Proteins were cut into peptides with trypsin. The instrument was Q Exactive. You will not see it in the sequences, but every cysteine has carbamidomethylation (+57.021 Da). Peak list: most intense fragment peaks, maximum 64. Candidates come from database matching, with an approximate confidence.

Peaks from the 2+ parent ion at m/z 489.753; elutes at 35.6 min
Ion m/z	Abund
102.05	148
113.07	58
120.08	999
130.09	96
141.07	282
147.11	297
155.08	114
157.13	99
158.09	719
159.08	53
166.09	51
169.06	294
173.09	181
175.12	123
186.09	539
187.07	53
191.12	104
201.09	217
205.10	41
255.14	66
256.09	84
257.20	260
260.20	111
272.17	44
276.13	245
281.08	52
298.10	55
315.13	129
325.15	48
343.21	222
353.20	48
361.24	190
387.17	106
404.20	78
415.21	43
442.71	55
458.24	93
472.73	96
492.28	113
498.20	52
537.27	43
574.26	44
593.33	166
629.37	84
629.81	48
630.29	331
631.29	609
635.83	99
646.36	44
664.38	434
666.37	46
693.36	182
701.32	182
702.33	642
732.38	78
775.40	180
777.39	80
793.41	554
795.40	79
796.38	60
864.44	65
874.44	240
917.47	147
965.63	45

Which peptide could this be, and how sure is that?
NAEATMTIK (very likely, 90%)

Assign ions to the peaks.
{"147.11": "y1", "260.20": "y2", "361.24": "y3", "492.28": "y4", "593.33": "y5", "664.38": "y6", "793.41": "y7", "864.44": "y8", "186.09": "b2", "315.13": "b3", "130.09": "y1-NH3", "646.36": "y6-H2O", "775.40": "y7-H2O", "169.06": "b2-NH3", "298.10": "b3-NH3", "158.09": "a2", "102.05": "imm E"}

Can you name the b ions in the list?
b2 and b3.